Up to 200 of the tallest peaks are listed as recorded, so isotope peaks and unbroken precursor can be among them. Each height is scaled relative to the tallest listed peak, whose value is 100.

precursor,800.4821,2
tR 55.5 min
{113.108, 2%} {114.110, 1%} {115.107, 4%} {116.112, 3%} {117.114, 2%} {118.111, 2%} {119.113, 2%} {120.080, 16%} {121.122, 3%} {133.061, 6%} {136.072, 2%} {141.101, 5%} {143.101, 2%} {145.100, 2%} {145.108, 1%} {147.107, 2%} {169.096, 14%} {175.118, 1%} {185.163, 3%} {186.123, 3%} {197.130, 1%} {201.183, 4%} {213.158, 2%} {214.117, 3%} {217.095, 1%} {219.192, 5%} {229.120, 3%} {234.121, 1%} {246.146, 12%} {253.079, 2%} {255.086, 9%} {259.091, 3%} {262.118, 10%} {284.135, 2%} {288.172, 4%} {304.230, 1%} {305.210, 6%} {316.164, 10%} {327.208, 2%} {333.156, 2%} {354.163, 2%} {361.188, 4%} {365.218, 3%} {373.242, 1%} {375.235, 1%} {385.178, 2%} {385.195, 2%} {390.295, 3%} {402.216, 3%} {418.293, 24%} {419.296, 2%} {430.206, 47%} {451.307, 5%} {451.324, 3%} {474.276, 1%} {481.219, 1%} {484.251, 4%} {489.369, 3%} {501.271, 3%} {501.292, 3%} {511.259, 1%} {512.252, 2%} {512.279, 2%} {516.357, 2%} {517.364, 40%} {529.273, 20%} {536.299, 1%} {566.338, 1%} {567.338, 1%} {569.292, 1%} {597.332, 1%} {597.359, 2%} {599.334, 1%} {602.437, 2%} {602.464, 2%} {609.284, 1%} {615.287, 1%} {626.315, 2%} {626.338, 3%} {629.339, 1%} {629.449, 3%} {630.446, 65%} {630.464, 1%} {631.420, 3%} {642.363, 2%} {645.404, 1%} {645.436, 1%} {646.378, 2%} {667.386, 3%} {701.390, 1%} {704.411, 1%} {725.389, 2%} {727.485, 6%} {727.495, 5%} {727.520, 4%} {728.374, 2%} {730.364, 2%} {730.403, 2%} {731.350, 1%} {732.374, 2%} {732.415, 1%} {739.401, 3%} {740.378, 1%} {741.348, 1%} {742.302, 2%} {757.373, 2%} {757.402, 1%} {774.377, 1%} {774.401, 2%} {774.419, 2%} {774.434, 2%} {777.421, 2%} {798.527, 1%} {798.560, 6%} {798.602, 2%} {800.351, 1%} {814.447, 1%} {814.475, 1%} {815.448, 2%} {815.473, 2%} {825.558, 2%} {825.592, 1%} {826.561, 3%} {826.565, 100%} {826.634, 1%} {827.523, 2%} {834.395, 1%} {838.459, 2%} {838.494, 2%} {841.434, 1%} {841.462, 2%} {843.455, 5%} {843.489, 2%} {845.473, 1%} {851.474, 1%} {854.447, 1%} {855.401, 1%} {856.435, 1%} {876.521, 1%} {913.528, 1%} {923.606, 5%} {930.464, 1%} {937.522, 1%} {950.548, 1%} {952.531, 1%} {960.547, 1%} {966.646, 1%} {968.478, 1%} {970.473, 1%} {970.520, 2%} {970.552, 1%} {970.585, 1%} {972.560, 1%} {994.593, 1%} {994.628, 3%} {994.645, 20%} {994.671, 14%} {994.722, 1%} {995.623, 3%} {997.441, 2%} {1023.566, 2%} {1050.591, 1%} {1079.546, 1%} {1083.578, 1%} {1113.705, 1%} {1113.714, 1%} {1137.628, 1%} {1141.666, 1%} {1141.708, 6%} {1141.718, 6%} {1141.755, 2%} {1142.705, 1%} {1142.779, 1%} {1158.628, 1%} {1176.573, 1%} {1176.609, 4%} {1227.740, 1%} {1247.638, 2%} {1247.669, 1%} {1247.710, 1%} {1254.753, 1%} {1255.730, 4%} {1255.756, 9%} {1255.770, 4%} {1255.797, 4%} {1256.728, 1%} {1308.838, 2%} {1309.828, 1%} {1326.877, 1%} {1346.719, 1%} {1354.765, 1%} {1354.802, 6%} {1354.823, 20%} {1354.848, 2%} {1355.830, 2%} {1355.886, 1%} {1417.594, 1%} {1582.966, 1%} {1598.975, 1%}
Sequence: (itraq8)-LVLPVPAFNVIN
Probability correct: 99%
Modifications: an iTRAQ 8-plex tag on the N-terminus
Formula: C70[13C]7H126N17[15N]O18
Calculated mass: 1598.9703 Da
Precursor error: -12.9 ppm
Matched intensity: 56%
Cleavages seen: 11 of 11
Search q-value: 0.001
Residues the ladder does not order: none
Peak annotations:
| m/z | ion |
|---|---|
| 113.108 | reporter ion |
| 114.110 | reporter ion |
| 115.107 | reporter ion |
| 116.112 | reporter ion |
| 117.114 | reporter ion |
| 118.111 | reporter ion |
| 119.113 | reporter ion |
| 121.122 | reporter ion |
| 133.061 | y1 |
| 141.101 | int PA-28 |
| 169.096 | int PA |
| 185.163 | int VL-28 |
| 186.123 | int NV-28 |
| 213.158 | int VL |
| 214.117 | int NV |
| 229.120 | y2-17 |
| 234.121 | int FN-28 |
| 246.146 | y2 |
| 262.118 | int FN |
| 305.210 | tag ion |
| 316.164 | int PAF |
| 333.156 | int AFN |
| 361.188 | int FNV |
| 365.218 | int PVPA |
| 390.295 | a1 |
| 418.293 | b1 |
| 419.296 | b1+i |
| 430.206 | int PAFN |
| 489.369 | a2 |
| 517.364 | b2 |
| 529.273 | int PAFNV |
| 630.446 | b3 |
| 642.363 | int PAFNVI |
| 727.495 | b4 |
| 757.373 | y7-17 |
| 774.419 | y7 |
| 826.565 | b5 |
| 923.606 | b6 |
| 970.520 | y9 |
| 994.671 | b7 |
| 1141.718 | b8 |
| 1255.770 | b9 |
| 1354.848 | b10 |

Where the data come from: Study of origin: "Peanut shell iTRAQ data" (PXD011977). The specimen is from Arachis hypogaea. Digestion was done with trypsin. Tandem mass spectra were obtained on TripleTOF 5600.